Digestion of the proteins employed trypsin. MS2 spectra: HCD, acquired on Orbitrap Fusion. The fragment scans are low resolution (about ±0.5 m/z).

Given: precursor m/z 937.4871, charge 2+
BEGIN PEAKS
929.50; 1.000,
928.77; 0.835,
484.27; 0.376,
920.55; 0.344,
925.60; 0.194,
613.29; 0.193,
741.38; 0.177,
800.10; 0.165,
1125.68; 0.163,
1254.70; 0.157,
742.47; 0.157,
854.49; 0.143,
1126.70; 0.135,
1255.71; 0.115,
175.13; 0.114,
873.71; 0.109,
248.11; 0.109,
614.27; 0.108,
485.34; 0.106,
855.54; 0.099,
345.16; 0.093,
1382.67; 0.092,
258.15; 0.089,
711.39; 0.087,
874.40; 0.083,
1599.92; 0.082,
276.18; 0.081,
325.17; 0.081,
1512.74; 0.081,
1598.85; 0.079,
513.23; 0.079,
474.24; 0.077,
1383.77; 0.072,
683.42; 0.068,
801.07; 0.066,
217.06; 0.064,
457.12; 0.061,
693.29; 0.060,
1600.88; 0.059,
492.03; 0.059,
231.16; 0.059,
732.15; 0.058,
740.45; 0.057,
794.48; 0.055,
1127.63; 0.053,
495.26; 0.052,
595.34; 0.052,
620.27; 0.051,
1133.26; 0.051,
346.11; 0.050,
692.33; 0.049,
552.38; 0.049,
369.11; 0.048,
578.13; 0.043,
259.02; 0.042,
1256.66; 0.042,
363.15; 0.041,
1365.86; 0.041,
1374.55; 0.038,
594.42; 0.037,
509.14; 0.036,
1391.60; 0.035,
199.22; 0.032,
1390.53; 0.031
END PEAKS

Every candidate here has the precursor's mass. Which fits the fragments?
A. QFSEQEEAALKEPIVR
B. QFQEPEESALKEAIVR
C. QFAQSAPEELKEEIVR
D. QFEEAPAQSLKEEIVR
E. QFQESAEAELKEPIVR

Best fit: A
Series b and y, matched ions: 21 for A, 7 for B, 7 for C, 7 for D and 16 for E.

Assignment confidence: 0.99
Explained peaks: y1 = 175.13, a2 = 248.11, b2-H2O = 258.15, b2 = 276.18, b3-H2O = 345.16, b3 = 363.15, y3-H2O = 369.11, b4-H2O = 474.24, y4 = 484.27, y4 13C = 485.34, b4 = 492.03, y5-H2O = 595.34, y5 = 613.29, b5 = 620.27, b6-NH3 = 732.15, y6 = 741.38, y14²⁺ = 800.10, y7 = 854.49, y7 13C = 855.54, y15²⁺ = 873.71, y8 = 925.60, precursor-H2O²⁺ = 928.77, y10 = 1125.68, y10 13C = 1126.70, y11 = 1254.70, y11 13C = 1255.71, y12 = 1382.67, y12 13C = 1383.77, b12 = 1390.53, y14 = 1598.85, y14 13C = 1599.92